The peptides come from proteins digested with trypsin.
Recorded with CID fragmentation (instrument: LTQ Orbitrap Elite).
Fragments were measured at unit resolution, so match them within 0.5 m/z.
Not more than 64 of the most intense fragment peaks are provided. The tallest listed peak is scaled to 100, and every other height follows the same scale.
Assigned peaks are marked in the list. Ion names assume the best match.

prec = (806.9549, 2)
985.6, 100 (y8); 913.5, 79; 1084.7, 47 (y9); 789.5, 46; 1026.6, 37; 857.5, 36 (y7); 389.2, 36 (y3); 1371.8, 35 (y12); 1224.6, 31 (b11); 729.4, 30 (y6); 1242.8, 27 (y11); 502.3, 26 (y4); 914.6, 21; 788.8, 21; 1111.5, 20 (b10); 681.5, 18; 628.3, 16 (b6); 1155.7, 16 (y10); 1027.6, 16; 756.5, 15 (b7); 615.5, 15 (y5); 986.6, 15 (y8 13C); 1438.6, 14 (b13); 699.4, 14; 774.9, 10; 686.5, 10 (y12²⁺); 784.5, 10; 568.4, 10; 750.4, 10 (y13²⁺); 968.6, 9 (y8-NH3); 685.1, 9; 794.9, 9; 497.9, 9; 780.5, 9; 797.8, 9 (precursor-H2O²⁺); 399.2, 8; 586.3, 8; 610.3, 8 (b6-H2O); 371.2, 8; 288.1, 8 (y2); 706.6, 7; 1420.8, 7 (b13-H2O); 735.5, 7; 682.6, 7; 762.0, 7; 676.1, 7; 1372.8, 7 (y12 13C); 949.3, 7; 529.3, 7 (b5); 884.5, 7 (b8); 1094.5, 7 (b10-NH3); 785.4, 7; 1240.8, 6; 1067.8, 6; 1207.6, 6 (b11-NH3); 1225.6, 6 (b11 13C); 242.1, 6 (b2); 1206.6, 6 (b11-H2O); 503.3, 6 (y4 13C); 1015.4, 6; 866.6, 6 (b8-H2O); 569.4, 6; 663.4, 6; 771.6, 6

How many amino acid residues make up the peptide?
14 residues long.

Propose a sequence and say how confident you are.
IQESAVQQNLITLR [almost certain]

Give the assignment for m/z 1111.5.
m/z 1111.5 is identified as b10, representing the first 10 residues (IQESAVQQNL), charge 1+.